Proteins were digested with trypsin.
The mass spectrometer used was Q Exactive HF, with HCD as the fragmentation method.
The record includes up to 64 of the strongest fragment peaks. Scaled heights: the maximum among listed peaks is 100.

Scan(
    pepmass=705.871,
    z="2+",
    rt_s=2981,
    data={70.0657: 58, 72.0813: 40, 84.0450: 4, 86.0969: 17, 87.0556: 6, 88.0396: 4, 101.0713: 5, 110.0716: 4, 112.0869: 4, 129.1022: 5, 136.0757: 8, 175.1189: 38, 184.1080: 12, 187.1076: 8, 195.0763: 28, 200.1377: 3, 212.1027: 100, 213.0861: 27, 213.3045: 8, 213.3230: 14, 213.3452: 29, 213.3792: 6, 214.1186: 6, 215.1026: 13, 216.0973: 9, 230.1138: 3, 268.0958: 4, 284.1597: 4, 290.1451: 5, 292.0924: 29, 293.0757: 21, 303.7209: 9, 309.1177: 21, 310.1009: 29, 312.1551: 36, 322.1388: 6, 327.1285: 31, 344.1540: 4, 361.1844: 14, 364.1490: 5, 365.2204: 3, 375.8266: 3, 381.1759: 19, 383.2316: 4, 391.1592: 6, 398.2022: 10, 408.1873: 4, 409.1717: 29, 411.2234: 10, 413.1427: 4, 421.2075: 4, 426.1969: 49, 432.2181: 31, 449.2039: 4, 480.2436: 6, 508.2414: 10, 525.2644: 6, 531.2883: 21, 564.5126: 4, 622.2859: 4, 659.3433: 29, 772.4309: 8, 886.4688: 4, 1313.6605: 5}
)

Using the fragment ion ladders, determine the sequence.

A neutral mass of 1409.727 Da follows from the precursor at m/z 705.871 with charge 2+.

Reading from the C-terminal end, the y series starts at water plus a proton (19.018):
y1 175.1189: +156.1011 = R
y2 290.1451: +115.0262 = D
y3 361.1844: +71.0393 = A
y4 432.2181: +71.0337 = A
y5 531.2883: +99.0702 = V
y6 659.3433: +128.0550 = Q
y7 772.4309: +113.0876 = L/I
y8 886.4688: +114.0379 = N
Interval from the last y ion to the full peptide (MH+): 524.27 = a gap of unknown composition

b ladder, starting at 1.007 for a proton, read from the N-terminus:
b2 212.1027: +211.0954 = possibly N + P
b3 327.1285: +115.0258 = D
b4 426.1969: +99.0684 = V
b5 525.2644: +99.0675 = V

What the steps support is <211.0954>DVVNLQVAADR; they leave the rest open. Mass does not tell L from I, so L stands for either.

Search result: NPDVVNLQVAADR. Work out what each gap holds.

NP accounts for the 211.0954 gap (calc. 211.096).
Total: 1409.726 Da calculated, 1409.727 Da from the precursor.

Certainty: almost certain
Fragment ions: 212.1027: b2; 70.0657: imm. P; 426.1969: b4; 72.0813: imm. V; 175.1189: y1; 312.1551: internal-PDV; 432.2181: y4; 327.1285: b3; 310.1009: b3-NH3; 659.3433: y6; 409.1717: b4-NH3; 195.0763: b2-NH3; 213.0861: internal-PD; 309.1177: b3-H2O; 531.2883: y5; 86.0969: imm. L/I; 361.1844: y3; 215.1026: internal-DV; 184.1080: a2; 508.2414: b5-NH3; 398.2022: a4; 411.2234: internal-PDVV; 187.1076: internal-DV-CO; 772.4309: y7; 87.0556: a1; 525.2644: b5; 214.1186: internal-VN; 101.0713: imm. Q; 290.1451: y2; 886.4688: y8; 622.2859: b6-NH3; 408.1873: b4-H2O; 84.0450: imm. Q-NH3; 88.0396: imm. D; 112.0869: imm. R-NH3; 344.1540: y3-NH3